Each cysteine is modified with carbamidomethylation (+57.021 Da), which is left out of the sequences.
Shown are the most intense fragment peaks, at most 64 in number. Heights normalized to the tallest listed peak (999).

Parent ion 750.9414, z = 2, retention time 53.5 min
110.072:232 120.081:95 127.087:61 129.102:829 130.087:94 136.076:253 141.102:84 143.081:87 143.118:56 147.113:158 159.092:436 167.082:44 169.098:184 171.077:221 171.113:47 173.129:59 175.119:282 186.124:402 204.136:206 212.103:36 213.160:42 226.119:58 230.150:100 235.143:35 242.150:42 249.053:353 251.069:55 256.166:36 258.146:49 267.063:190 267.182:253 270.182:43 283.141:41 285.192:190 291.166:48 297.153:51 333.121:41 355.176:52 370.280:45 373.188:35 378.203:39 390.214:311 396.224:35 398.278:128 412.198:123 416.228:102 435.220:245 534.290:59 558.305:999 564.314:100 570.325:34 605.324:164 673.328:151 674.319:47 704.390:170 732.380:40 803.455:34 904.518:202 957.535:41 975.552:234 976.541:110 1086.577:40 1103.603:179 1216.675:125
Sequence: GKVLQATVVAVGSGSK - firm, 99%
Modifications: none; Molecular formula: C65H117N19O21; Theoretical neutral mass: 1499.8671 Da; Error: +0.7 ppm; Bond coverage: 13 of 15; Protein: 10 kDa heat shock protein, mitochondrial (HSPE1, P61604); Location: 39-54; Measured neutral mass: 1499.868 Da; Order not fixed by the main ion series: G1-K2, G14-S15
Assigned peaks:
110.072 232 unassigned
120.081 95 unassigned
127.087 61 unassigned
129.102 829 y1-18
130.087 94 y1-17
136.076 253 unassigned
141.102 84 unassigned
143.081 87 unassigned
143.118 56 unassigned
147.113 158 y1
159.092 436 unassigned
167.082 44 unassigned
169.098 184 b2-17
171.077 221 unassigned
171.113 47 unassigned
173.129 59 unassigned
175.119 282 unassigned
186.124 402 b2
204.136 206 unassigned
212.103 36 unassigned
213.160 42 unassigned
226.119 58 unassigned
230.150 100 unassigned
235.143 35 unassigned
242.150 42 unassigned
249.053 353 unassigned
251.069 55 unassigned
256.166 36 unassigned
258.146 49 unassigned
267.063 190 unassigned
267.182 253 b3-18
270.182 43 internal VVA
283.141 41 unassigned
285.192 190 b3
291.166 48 y3
297.153 51 unassigned
333.121 41 unassigned
355.176 52 unassigned
370.280 45 a4
373.188 35 unassigned
378.203 39 y4
390.214 311 unassigned
396.224 35 unassigned
398.278 128 b4
412.198 123 unassigned
416.228 102 unassigned
435.220 245 y5
534.290 59 y6
558.305 999 unassigned
564.314 100 unassigned
570.325 34 unassigned
605.324 164 y7
673.328 151 unassigned
674.319 47 unassigned
704.390 170 y8
732.380 40 unassigned
803.455 34 y9
904.518 202 y10
957.535 41 y11-18
975.552 234 y11
976.541 110 unassigned
1086.577 40 y12-17
1103.603 179 y12
1216.675 125 y13

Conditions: Species: Homo sapiens. The sample: material: colon mucosa biopsy; clinical group: rheumatoid arthritis, gastrointestinal healthy; method: label-free LC-MS/MS, Q Exactive Plus, positive DDA. Dissociation method: HCD.